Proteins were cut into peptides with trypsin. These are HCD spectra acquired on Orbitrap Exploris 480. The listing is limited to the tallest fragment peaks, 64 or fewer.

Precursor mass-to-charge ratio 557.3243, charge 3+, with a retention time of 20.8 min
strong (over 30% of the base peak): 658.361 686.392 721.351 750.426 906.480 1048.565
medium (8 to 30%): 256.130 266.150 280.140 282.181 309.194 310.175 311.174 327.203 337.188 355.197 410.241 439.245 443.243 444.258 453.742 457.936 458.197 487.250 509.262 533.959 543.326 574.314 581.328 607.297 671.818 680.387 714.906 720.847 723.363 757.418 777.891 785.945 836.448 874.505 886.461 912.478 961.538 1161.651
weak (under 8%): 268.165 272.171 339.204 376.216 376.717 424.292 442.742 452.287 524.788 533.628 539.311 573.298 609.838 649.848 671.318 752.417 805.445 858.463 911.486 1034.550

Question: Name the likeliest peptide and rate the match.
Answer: VAAGPLLSSSGKDIQVK
Match probability: 0.90

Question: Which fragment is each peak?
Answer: [(874.505, "y8+"), (961.538, "y9+"), (1048.565, "y10+"), (524.788, "y10++"), (1161.651, "y11+"), (581.328, "y11++"), (686.392, "y13++"), (714.906, "y14++"), (750.426, "y15++"), (785.945, "y16++"), (268.165, "int GPL"), (339.204, "int AGPL")]
Probable co-eluting peptide: APSVPALQPEHSAIPR, 3+, precursor 557.30. Ions: b3+ 256.130, y2+ 272.171, b4+ 355.197, y5+ 543.326, y6+ 680.387, y8+ 906.480